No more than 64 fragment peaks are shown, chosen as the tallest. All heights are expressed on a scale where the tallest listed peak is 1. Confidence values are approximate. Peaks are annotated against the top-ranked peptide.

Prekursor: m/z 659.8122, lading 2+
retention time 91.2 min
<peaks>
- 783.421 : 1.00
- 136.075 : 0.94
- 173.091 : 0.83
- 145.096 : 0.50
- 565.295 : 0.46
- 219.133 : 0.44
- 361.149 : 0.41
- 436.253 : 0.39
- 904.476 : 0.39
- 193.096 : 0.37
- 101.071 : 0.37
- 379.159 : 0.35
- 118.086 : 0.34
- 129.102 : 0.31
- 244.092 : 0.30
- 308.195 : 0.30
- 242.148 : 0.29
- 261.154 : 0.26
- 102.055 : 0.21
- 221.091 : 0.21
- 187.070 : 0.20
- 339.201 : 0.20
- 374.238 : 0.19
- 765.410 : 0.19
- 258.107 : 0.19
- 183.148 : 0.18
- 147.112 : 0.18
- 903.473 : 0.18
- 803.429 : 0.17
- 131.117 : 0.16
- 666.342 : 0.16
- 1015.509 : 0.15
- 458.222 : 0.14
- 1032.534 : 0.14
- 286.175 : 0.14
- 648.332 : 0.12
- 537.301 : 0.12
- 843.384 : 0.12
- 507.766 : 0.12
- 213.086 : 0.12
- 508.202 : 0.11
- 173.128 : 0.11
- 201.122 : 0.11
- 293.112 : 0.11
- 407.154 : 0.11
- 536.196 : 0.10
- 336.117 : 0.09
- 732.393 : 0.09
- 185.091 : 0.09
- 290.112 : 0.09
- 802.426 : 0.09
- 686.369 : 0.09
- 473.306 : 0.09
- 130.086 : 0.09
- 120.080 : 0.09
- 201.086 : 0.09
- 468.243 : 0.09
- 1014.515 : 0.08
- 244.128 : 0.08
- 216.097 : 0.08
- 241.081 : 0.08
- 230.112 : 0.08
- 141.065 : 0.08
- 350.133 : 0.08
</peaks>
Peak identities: 118.086 y1 | 219.133 y2 | 686.369 y6 | 783.421 y7 | 187.070 b2 | 244.092 b3 | 407.154 b4 | 536.196 b5 | 843.384 b8 | 201.122 y2-H2O | 458.222 y4-H2O | 765.410 y7-H2O | 216.097 a3 | 379.159 a4 | 508.202 a5 | 308.195 int PPI | 336.117 int DGY | 339.201 int PIQ | 350.133 int GYE | 436.253 int PPIQ | 468.243 int PIQE | 565.295 int PPIQE | 666.342 int PPIQET | 101.071 imm. Q | 102.055 imm. E | 136.075 imm. Y
Assignment: ADGYEPPIQETV, very high
Molecular formula: C58H87N13O22 | Explained intensity: 50% | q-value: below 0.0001 | Species: Sparus aurata

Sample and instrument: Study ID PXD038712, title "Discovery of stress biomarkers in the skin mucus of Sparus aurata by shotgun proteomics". Source species: Sparus aurata. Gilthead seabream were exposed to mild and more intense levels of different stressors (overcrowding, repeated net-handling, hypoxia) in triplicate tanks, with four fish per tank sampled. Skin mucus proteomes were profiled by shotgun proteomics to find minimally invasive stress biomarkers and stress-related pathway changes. Sample details: material: skin mucus; treatment: hypoxia. The proteins underwent trypsin digestion. Run on Q Exactive.